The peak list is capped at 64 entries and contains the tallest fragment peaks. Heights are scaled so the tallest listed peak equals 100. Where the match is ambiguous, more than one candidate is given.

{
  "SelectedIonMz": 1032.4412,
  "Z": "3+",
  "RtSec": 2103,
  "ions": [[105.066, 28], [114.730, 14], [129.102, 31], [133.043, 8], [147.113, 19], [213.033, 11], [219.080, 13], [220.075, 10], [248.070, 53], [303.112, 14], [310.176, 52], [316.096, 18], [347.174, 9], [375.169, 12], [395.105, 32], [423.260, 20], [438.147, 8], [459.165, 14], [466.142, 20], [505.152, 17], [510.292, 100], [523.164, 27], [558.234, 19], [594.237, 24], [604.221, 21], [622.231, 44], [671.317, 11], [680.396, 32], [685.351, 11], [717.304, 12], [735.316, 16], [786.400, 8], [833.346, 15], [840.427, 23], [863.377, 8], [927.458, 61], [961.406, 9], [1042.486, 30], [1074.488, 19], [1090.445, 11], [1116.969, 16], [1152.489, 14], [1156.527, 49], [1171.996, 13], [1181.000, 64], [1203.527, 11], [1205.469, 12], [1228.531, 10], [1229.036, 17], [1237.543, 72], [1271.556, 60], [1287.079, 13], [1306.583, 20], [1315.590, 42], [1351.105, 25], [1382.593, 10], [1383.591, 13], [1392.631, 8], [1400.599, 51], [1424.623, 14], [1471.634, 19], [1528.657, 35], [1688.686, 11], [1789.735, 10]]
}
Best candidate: SC[Carbamidomethyl]M[Oxidation]AGVLGAKEGETC[Carbamidomethyl]GAEDNDSC[Carbamidomethyl]GISLYK (99%)
Modified residues: carbamidomethylation on C2, oxidation on M3, carbamidomethylation on C15 and carbamidomethylation on C23
Elemental formula: C123H199N35O50S4
Precursor mass error: +1.0 ppm
Intensity explained: 88%
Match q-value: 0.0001
Precursor neutral mass: 3094.302 Da
Fragment assignments: 147.113 y1; 310.176 y2; 423.260 y3; 510.292 y4; 680.396 y6; 840.427 y7; 927.458 y8; 1042.486 y9; 1156.527 y10; 1271.556 y11; 1400.599 y12; 1471.634 y13; 1528.657 y14; 1688.686 y15; 1789.735 y16; 1116.969 y20++; 1152.489 y21++; 1181.000 y22++; 1237.543 y23++; 1287.079 y24++; 1315.590 y25++; 1351.105 y26++; 1424.623 y27++; 248.070 b2; 395.105 b3; 466.142 b4; 523.164 b5; 622.231 b6; 735.316 b7; 863.377 b9; 1306.583 b13; 129.102 y1-H2O; 1382.593 y12-H2O; 1171.996 y22-H2O++; 1228.531 y23-H2O++; 1229.036 y23-NH3++; 1392.631 y27-CH4SO++; 459.165 b5-CH4SO; 505.152 b5-H2O; 558.234 b6-CH4SO; 604.221 b6-H2O; 671.317 b7-CH4SO; 717.304 b7-H2O; 220.075 a2; 438.147 a4; 594.237 a6; 219.080 internal M[Oxidation]A; 375.169 internal M[Oxidation]AGV; 133.043 imm C(cam); 1383.591 y12-H2O 13C

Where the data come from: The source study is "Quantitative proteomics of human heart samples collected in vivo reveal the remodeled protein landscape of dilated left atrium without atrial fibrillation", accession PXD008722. Organism: Homo sapiens. The proteins had been digested by trypsin. Fragment spectra were generated by HCD and measured on Q Exactive.